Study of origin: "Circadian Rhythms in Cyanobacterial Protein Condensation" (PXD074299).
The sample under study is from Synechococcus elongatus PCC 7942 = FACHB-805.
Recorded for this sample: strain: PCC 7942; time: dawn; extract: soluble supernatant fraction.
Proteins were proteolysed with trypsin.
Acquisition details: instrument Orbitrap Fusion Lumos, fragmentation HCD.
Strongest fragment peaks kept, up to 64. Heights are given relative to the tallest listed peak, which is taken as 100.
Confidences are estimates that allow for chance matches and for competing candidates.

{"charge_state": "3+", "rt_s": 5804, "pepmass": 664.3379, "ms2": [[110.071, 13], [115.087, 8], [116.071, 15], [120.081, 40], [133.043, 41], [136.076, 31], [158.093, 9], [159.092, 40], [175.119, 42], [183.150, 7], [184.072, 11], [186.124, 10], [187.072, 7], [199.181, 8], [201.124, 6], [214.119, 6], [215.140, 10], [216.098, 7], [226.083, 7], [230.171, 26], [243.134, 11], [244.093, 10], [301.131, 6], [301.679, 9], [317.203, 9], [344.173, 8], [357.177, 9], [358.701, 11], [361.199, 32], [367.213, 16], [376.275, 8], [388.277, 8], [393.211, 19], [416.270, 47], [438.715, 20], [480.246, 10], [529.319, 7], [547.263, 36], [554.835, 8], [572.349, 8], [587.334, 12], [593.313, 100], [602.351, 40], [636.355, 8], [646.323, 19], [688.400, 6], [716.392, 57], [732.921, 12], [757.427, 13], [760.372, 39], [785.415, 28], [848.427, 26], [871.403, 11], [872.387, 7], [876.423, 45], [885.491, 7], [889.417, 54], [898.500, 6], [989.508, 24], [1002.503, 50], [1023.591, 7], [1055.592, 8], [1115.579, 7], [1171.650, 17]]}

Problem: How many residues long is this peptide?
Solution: It has 14 residues.

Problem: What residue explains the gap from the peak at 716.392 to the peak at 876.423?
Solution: A residue mass of 160.031, that of cysteine (C) with carbamidomethylation, matches the observed gap of 160.031.

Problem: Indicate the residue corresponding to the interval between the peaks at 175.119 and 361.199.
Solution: The match is tryptophan (W): gap 186.080, residue mass 186.079.

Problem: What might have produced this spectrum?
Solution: (tmt)-SVWNC(cam)LLENVGEWR
Estimated probability: 99%

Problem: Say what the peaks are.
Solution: b4 716.392, y7 889.417, y8 1002.503, b2 416.270, b5 876.423, y1 175.119, C(cam) immonium 133.043, W immonium 159.092, b3 602.351, y6 760.372, y4 547.263, y2 361.199, a5 848.427, intact tag 230.171, b6 989.508, int(LE) 243.134, y7-H2O 871.403, int(NV-CO) 186.124, int(EN) 244.093, int(LE-CO) 215.140, y1-NH3 158.093, int(LEN) 357.177, b1 317.203, y2-NH3 344.173, a2 388.277, y9 1115.579, y7-NH3 872.387, int(GE) 187.072, int(EN-H2O) 226.083, int(EN-CO) 216.098, int(NV) 214.119, int(WN) 301.131, a4 688.400